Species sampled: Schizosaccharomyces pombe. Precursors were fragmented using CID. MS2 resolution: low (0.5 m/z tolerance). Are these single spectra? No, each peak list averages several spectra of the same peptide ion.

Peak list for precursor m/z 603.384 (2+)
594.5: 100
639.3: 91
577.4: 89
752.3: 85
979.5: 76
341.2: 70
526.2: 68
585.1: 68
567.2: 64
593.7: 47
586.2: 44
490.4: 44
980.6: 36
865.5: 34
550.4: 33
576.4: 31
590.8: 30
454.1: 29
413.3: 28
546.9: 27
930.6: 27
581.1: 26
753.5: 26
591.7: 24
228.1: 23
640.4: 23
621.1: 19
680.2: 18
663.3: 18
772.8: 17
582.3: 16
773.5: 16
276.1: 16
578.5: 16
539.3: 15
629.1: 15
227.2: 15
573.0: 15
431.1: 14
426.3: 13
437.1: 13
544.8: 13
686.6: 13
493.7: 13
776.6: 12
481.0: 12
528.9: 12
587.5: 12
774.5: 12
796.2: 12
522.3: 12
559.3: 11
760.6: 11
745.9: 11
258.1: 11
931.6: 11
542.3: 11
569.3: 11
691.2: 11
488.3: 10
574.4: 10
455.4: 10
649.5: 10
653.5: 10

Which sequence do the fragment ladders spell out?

The precursor at m/z 603.384, charge 2+, has a neutral mass of 1204.753 Da.

Reading the y ions from the C-terminus, with water plus a proton (19.018) as the start:
y2 276.1: +257.1 = a gap consistent with A + W, or E + K/Q, or R + T
y3 413.3: +137.2 = H
y4 526.2: +112.9 = L/I
y5 639.3: +113.1 = L/I
y6 752.3: +113.0 = L/I
y7 865.5: +113.2 = L/I
y8 979.5: +114.0 = N
From: last y ion; to: whole peptide (MH+); difference: 226.3 = a gap consistent with E + P, or L/I + L/I

Starting from a proton (1.007), the b series reads from the N-terminus:
b2 227.2: +226.2 = a gap consistent with E + P, or L/I + L/I
b3 341.2: +114.0 = N
b4 454.1: +112.9 = L/I
b5 567.2: +113.1 = L/I
b6 680.2: +113.0 = L/I
b8 930.6: +250.4 = a gap consistent with C + F, or C + M(+15.99), or H + L/I, or S + Y
Step from the final b ion to the whole peptide (MH+ - H2O): 257.2 = a gap consistent with A + W, or E + K/Q, or R + T

Putting the steps together: (226.2 Da)NLLLLH(257.1 Da). This is not a full sequence. Read L as L or I.

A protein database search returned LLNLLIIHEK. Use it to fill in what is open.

Gap 226.2 -> LL (226.168)
Gap 257.1 -> EK (257.138)
Whole peptide: calculated 1204.754 Da, measured 1204.753.

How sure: 0.99
Annotated peaks:
| m/z | ion |
|---|---|
| 276.1 | y2 +EK |
| 413.3 | y3 +H |
| 526.2 | y4 +I |
| 639.3 | y5 +I |
| 752.3 | y6 +L |
| 865.5 | y7 +L |
| 979.5 | y8 +N |
| 490.4 | y8²⁺ |
| 546.9 | y9²⁺ +L |
| 227.2 | b2 +LL |
| 341.2 | b3 +N |
| 454.1 | b4 +L |
| 567.2 | b5 +L |
| 680.2 | b6 +I |
| 930.6 | b8 +IH |
| 258.1 | y2-H2O |
| 437.1 | b4-NH3 |
| 663.3 | b6-NH3 |
| 426.3 | a4 |
| 594.5 | precursor-H2O²⁺ |
| 640.4 | y5 M+1 |
| 931.6 | b8 M+1 |
| 980.6 | y8 M+1 |